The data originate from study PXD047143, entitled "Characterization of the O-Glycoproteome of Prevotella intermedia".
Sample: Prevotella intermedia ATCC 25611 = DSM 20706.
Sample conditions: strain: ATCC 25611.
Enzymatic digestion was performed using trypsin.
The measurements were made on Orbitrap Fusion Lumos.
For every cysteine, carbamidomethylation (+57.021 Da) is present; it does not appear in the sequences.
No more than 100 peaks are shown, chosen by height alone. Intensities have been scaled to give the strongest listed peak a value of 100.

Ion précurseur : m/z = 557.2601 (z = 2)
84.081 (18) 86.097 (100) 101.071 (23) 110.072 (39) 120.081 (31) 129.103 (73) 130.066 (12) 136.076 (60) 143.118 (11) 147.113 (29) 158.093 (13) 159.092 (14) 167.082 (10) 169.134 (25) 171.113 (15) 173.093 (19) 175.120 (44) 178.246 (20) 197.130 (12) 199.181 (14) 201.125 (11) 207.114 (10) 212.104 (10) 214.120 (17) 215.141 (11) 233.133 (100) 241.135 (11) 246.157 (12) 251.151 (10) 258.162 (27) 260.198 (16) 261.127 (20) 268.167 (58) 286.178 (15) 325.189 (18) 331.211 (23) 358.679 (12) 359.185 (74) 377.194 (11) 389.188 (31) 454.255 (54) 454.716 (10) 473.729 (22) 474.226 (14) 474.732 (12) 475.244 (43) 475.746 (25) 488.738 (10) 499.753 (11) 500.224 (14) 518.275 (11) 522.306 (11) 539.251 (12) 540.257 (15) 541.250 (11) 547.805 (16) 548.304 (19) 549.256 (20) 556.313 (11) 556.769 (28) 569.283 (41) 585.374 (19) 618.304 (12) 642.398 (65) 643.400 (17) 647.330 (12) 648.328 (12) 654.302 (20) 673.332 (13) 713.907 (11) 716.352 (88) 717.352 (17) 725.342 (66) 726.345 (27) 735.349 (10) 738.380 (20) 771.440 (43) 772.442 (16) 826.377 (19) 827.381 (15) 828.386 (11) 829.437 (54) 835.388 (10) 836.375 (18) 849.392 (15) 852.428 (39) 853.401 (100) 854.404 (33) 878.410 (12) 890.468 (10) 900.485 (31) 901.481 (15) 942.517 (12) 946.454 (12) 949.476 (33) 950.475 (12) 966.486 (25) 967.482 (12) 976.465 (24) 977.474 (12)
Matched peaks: 86.097 imm. L/I | 101.071 imm. Q | 136.076 imm. Y | 158.093 y1-NH3 | 159.092 imm. W | 175.120 y1 | 197.130 b2-CH4SO | 233.133 a2 | 261.127 b2 | 325.189 b3-CH4SO | 359.185 y2-H2O | 377.194 y2 | 389.188 b3 | 540.257 y3 | 654.302 y4 | 673.332 b6-CH4SO | 725.342 y5 | 726.345 y5 isotope | 836.375 y6-NH3 | 853.401 y6 | 854.404 y6 isotope | 966.486 y7 | 967.482 y7 isotope
Assignment: M[+15.9949]LQANYW[+15.9949]R
Estimated probability: 0.90
Mods: oxidation on M1 and oxidation on W7
Chemical formula: C49H72N14O14S
Mass error: -1.5 ppm
Matched intensity: 34%
Cleavages seen: 7 of 7
Precursor neutral mass: 1112.506 Da